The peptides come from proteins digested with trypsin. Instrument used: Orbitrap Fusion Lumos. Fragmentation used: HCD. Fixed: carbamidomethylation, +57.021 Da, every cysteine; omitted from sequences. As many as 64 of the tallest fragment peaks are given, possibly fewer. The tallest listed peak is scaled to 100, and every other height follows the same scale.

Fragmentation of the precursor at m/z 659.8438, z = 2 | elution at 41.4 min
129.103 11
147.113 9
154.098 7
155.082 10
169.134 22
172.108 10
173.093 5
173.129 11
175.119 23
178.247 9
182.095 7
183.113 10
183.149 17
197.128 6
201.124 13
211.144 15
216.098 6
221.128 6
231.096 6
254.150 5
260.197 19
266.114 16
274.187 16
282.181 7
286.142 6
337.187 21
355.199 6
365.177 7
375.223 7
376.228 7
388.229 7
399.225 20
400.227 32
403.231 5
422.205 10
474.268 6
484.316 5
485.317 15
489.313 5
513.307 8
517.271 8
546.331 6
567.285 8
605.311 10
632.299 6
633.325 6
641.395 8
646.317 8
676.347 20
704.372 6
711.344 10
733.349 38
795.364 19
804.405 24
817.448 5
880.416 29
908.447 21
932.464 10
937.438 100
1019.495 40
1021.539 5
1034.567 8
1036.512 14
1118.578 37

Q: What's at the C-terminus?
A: Arginine [R].

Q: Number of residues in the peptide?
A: 12 residues in total.

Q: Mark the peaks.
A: 175.119 is y1, 274.187 is y2, 403.231 is y3, 474.268 is y4, 605.311 is y5, 676.347 is y6, 804.405 is y7, 932.464 is y8, 1019.495 is y9, 201.124 is b2, 183.113 is b2-18, 282.181 is b3-18, 173.129 is a2

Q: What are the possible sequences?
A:
1. VTVSQQAMAEVR (0.99)
Apparently also in the isolation window: EGPVGFSEEAAAR, 2+, precursor 660.32. Ions: 388.229 is y4, 517.271 is y5, 646.317 is y6, 733.349 is y7, 880.416 is y8, 937.438 is y9, 1036.512 is y10